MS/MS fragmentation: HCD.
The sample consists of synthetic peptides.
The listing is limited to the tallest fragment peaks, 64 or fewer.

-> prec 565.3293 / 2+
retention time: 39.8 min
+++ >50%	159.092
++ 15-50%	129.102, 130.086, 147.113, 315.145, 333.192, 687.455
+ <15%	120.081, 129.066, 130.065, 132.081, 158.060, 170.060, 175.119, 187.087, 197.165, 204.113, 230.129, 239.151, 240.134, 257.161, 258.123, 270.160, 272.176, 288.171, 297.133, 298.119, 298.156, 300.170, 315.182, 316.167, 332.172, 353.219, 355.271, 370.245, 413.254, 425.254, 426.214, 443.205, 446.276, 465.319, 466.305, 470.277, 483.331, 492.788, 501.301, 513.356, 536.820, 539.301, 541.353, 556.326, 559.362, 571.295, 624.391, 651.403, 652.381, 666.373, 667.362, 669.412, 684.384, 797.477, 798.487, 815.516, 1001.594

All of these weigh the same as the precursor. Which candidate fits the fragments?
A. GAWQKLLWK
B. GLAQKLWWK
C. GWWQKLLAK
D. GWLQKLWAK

The answer is A. Matched b and y ions by option: 14 for A, 4 for B, 2 for C and 2 for D.

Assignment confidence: secure, 99%
Peaks accounted for: 129.066 b2; 129.102 y1-H2O; 130.086 y1-NH3; 147.113 y1; 159.092 immonium W; 230.129 internal AW-CO; 257.161 internal QK; 258.123 internal AW; 272.176 internal LW-CO; 297.133 b3-H2O; 300.170 internal LW; 315.145 b3; 315.182 y2-H2O; 316.167 y2-NH3; 333.192 y2; 355.271 internal KLL; 370.245 internal QKL; 413.254 internal LLW; 443.205 b4; 446.276 y3; 483.331 internal QKLL; 492.788 y7-NH3^2; 501.301 y7^2; 536.820 y8^2; 541.353 y4-H2O; 556.326 precursor-H2O^2; 559.362 y4; 571.295 b5; 666.373 b6-H2O; 667.362 b6-NH3; 684.384 b6; 687.455 y5; 798.487 y6-NH3; 815.516 y6; 1001.594 y7